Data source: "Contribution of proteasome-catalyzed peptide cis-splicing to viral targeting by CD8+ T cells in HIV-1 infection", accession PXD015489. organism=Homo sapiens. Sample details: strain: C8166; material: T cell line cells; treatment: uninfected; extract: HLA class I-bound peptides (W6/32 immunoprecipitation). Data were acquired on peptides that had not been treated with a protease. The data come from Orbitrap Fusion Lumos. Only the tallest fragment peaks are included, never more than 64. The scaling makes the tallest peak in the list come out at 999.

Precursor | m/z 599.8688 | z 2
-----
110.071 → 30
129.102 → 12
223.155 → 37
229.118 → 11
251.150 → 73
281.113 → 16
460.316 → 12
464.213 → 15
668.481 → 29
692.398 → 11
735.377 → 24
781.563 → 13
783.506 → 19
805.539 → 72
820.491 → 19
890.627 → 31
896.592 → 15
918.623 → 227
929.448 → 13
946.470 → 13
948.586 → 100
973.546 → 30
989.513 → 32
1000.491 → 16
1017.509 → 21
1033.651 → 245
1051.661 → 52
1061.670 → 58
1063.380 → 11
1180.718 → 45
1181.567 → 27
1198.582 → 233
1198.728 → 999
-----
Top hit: HLKKKAVIDF
Match confidence: 0.99
Molecular formula: C57H95N15O13; Precursor error: -0.3 ppm; Bond coverage: 7 of 9; Stretches of unproven order: K5-V7
Annotation:
110.071  imm. H
223.155  a2+
251.150  b2+
281.113  y2+
692.398  y6+
805.539  b7+
820.491  y7+
890.627  a8+
918.623  b8+
948.586  y8+
1033.651  b9+
1061.670  y9+
1198.728  precursor+
Likely also present: RTDKSFPNAY [z=2] - y4+ 464.213, b6+ 735.377, b8+ 946.470, b9+ 1017.509